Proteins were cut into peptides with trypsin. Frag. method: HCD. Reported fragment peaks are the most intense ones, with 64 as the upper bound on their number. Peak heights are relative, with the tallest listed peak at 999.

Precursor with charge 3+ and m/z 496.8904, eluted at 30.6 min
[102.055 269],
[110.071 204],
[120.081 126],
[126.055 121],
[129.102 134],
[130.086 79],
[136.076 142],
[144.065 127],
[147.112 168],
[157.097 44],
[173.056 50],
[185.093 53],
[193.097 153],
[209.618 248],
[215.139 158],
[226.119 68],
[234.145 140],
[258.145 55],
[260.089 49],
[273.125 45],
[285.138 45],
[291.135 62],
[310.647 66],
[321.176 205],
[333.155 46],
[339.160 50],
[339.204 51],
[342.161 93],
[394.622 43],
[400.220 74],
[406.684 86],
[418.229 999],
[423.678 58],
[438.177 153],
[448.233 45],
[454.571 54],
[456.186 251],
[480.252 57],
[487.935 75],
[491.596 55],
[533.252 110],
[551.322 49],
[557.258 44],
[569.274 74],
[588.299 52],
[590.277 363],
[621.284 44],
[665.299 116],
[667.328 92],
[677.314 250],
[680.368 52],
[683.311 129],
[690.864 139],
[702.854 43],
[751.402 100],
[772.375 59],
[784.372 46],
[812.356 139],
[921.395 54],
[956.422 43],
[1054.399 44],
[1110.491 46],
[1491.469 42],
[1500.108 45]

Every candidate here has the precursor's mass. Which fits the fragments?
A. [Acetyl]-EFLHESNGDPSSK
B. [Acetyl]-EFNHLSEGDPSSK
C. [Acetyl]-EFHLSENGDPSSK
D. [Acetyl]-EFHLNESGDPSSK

Which one? D, [Acetyl]-EFHLNESGDPSSK.

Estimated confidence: confident, 99%
Assigned peaks:
102.055 → immonium E
110.071 → immonium H
120.081 → immonium F
129.102 → y1-H2O
130.086 → y1-NH3
144.065 → a1
147.112 → y1
157.097 → PS-CO internal
173.056 → GD internal
185.093 → PS internal
209.618 → y4++
234.145 → y2
260.089 → SGD internal
285.138 → b4++
291.135 → a2
321.176 → y3
333.155 → b5-H2O++
339.160 → y7++
342.161 → b5++
400.220 → y4-H2O
406.684 → b6++
418.229 → y4
438.177 → b3-H2O
456.186 → b3
533.252 → y5
569.274 → b4
590.277 → y6
665.299 → b5-H2O
677.314 → y7
683.311 → b5
812.356 → b6
956.422 → b8
1054.399 → b9-NH3